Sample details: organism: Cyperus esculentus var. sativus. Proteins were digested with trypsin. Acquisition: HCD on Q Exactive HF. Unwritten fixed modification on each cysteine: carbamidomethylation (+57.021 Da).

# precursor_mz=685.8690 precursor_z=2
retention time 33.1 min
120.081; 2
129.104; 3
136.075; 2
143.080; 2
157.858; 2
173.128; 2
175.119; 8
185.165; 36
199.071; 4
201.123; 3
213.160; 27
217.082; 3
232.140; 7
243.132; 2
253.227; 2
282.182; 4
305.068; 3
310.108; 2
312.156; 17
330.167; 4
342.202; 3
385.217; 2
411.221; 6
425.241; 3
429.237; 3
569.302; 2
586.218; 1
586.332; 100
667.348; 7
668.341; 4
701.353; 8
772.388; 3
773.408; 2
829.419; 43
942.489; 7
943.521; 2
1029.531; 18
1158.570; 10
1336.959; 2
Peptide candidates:
* VLESLGADPSNIR	99%
Mods: none; Theoretical neutral mass: 1369.7201 Da; Mass error: +2.4 ppm; Matched intensity: 86%
Identified fragments:
120.081; 2 unknown
129.104; 3 unknown
136.075; 2 unknown
143.080; 2 unknown
157.858; 2 unknown
173.128; 2 int(SL-CO)
175.119; 8 y1
185.165; 36 a2
199.071; 4 int(ES-H2O)
201.123; 3 int(SL)
213.160; 27 b2
217.082; 3 int(ES)
232.140; 7 unknown
243.132; 2 int(LE)
253.227; 2 unknown
282.182; 4 unknown
305.068; 3 unknown
310.108; 2 unknown
312.156; 17 int(LES-H2O)
330.167; 4 int(LES)
342.202; 3 b3
385.217; 2 y3-NH3
411.221; 6 b4-H2O
425.241; 3 unknown
429.237; 3 b4
569.302; 2 y5-NH3
586.218; 1 unknown
586.332; 100 y5
667.348; 7 unknown
668.341; 4 unknown
701.353; 8 y6
772.388; 3 y7
773.408; 2 unknown
829.419; 43 y8
942.489; 7 y9
943.521; 2 unknown
1029.531; 18 y10
1158.570; 10 y11
1336.959; 2 unknown